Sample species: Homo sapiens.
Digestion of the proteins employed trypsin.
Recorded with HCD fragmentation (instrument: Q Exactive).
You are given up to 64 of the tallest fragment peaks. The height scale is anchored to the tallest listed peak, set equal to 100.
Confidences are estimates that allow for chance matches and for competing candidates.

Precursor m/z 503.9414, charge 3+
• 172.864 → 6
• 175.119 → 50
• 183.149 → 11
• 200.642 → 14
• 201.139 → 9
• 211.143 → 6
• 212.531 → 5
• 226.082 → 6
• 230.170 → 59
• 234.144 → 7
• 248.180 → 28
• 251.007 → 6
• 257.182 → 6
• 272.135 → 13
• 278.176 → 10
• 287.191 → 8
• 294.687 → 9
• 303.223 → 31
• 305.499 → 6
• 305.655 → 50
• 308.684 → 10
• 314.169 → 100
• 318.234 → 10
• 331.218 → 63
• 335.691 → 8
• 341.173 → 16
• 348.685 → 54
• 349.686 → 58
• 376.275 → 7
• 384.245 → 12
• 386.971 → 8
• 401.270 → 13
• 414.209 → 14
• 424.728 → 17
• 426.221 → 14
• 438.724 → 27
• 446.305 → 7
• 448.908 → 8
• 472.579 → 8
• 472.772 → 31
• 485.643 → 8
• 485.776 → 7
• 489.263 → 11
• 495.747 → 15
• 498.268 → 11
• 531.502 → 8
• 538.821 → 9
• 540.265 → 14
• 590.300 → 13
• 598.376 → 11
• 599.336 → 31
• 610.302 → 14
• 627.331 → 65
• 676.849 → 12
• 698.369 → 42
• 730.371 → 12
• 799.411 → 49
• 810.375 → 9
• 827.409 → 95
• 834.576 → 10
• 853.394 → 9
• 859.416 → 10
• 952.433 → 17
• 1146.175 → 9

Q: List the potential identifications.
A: [+229.1629]-TPIGTDRNHNR, almost certain

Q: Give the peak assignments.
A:
ion	m/z
y1	175.12
tag ion	230.17
y2-NH3	272.14
a1	303.22
b1	331.22
y5²⁺	348.69
y3	426.22
b7²⁺	485.78
precursor-NH3³⁺	498.27
y4	540.27
y10²⁺	590.30
b4	598.38
y8-NH3	952.43

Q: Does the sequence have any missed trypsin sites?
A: 1; cleavage was missed after R7.

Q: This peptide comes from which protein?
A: Tyrosine-protein kinase BAZ1B (BAZ1B, Q9UIG0), residues 901 to 911.

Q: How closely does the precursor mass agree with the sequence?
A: The error is +0.9 ppm relative to the theoretical m/z of 503.9410.